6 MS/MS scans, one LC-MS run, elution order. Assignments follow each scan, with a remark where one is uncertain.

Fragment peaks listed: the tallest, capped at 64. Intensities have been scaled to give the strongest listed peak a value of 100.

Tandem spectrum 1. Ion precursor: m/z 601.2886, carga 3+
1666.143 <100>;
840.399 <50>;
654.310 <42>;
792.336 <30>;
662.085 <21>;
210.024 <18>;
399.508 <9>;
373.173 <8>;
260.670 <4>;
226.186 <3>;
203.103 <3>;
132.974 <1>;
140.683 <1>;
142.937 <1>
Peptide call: VTYSDPEVASVGYSEAK
Confidence: toss-up, 60%
Fragment annotation: {"840.40": "y8", "654.31": "y6", "792.34": "b7"}

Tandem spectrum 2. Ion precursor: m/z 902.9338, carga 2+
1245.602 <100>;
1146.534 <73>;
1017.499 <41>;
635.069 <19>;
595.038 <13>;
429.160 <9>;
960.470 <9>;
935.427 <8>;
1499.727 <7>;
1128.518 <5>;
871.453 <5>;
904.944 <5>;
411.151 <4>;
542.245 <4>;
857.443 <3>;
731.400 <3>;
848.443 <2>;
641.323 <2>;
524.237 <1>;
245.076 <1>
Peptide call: DETTIVEGGGDATEIAAR
Confidence: very likely, 90%
Fragment annotation: {"1245.60": "y13", "1146.53": "y12", "1017.50": "y11", "429.16": "b4-H2O", "960.47": "y10", "1128.52": "y12-H2O", "542.25": "b5-H2O", "731.40": "y7", "245.08": "b2"}

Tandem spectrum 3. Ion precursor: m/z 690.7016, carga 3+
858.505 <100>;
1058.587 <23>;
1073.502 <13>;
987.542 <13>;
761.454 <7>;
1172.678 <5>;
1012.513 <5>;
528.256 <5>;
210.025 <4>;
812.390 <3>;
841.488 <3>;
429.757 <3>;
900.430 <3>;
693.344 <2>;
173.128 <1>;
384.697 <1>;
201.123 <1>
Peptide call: SLADVAGGPMIAEPASTILTR
Confidence: very likely, 90%
Fragment annotation: {"858.51": "y8", "1058.59": "y10", "987.54": "y9", "761.45": "y7", "1012.51": "b11", "841.49": "y8-NH3", "429.76": "y8++", "173.13": "a2", "201.12": "b2"}

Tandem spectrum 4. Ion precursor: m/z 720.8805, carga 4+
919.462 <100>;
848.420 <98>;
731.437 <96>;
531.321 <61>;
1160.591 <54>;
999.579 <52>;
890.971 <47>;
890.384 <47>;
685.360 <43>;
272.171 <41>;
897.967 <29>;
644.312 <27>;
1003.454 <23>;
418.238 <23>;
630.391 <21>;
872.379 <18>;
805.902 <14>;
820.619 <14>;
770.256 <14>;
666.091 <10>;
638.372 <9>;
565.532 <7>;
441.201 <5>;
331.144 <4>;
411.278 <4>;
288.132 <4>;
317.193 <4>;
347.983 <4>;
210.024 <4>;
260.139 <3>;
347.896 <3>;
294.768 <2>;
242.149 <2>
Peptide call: TWAALLASNGDPTRPGNAADGITVITAAR
Confidence: very likely, 90%
Fragment annotation: {"731.44": "y7", "531.32": "y5", "1160.59": "y24-H2O++", "418.24": "y4", "630.39": "y6", "288.13": "b2", "317.19": "y3", "260.14": "a2"}
Further peaks fit a co-eluting peptide: TPEVDGYGAIQIAYGQIDPR (3+), giving y2 272.17, y6 685.36, y7 848.42, b9 890.38, y8 919.46

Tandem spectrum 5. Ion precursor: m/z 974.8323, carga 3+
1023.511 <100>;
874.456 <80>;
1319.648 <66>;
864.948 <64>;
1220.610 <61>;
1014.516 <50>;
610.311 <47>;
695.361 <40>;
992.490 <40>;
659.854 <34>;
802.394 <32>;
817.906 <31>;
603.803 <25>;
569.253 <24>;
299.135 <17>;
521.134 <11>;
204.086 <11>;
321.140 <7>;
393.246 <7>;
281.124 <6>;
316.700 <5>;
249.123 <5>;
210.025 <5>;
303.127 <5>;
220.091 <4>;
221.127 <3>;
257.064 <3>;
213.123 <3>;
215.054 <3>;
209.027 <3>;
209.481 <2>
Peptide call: IPAGQTMHVGLNVAGTQAPSNPVLTFTSN
Confidence: very likely, 90%
Fragment annotation: {"864.95": "b18-H2O++", "610.31": "b12++", "695.36": "b14++", "992.49": "b10", "659.85": "b13++", "569.25": "y5", "299.14": "internal PSN", "321.14": "y3", "281.12": "internal PSN-H2O", "303.13": "y3-H2O", "220.09": "y2"}

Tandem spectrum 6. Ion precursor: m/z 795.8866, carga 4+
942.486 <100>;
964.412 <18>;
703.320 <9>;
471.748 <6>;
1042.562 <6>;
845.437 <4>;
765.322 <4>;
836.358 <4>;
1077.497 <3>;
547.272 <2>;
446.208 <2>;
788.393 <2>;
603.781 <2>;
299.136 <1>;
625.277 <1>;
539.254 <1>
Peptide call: NPENYFAQIEQAAFAPSNFVPGIQTSPDK
Confidence: very likely, 90%
Fragment annotation: {"942.49": "y9", "964.41": "b8", "471.75": "y9++", "845.44": "y8", "765.32": "b6", "836.36": "b7", "1077.50": "b9", "547.27": "y5", "299.14": "internal PSN"}

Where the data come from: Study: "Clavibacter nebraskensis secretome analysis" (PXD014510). The biological material was derived from Clavibacter nebraskensis NCPPB 2581. Secretomes of a highly aggressive and a weakly aggressive Clavibacter nebraskensis strain were compared after growth in host (corn) and non-host (tomato) xylem sap. The design crosses two strains with two xylem sap media, with biological replicates, analysed by bottom-up proteomics. Conditions of this sample: material: bacterial secretome; strain: DOAB232 (weakly aggressive); medium: tomato xylem sap (non-host). The peptides result from digestion with trypsin. MS instrument: Q Exactive.